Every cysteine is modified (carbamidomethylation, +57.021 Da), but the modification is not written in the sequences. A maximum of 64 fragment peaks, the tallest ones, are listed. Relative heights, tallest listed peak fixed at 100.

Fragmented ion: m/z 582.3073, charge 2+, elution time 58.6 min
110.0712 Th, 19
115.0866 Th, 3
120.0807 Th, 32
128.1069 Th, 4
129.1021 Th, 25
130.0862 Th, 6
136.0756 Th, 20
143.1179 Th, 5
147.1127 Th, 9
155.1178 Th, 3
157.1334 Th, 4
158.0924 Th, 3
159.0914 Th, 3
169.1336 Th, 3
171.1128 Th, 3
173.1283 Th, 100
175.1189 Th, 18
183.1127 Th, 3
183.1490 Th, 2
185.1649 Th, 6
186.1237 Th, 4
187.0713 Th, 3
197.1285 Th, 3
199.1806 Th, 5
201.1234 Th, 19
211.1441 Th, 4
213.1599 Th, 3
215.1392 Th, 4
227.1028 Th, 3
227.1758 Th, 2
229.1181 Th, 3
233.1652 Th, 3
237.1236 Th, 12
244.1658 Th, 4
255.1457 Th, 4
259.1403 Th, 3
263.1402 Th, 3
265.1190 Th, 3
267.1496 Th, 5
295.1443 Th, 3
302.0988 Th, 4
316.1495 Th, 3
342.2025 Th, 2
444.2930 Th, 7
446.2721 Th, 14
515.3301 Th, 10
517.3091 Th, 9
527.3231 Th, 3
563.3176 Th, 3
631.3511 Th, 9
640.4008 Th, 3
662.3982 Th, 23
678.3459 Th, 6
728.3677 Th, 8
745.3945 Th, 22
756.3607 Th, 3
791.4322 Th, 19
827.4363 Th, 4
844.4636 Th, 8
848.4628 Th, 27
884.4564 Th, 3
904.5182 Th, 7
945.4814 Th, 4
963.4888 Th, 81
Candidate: TVDGEFAGLVR
Confidence: 0.99
Modified residues: none; Calculated monoisotopic mass: 1162.5982 Da; Share of listed intensity explained: 55%; Bond coverage: 6 of 10; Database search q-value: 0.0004; Peptide ends: one end was not made by the enzyme; Residues the ladder does not order: T1-V2, G4-E5, G8-V10
Ions assigned: 120.08 F immonium | 143.12 int. GL-CO | 158.09 y1-NH3 | 171.11 int. GL | 173.13 a2 | 175.12 y1 | 183.11 b2-H2O | 185.16 int. LV-CO | 187.07 int. GE | 201.12 b2 | 213.16 int. LV | 302.10 int. DGE | 316.15 b3 | 444.29 y4 | 515.33 y5 | 662.40 y6 | 848.46 y8 | 945.48 y9-H2O | 963.49 y9

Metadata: Proteins were digested with trypsin. Run on Orbitrap Exploris 480, fragmented with HCD.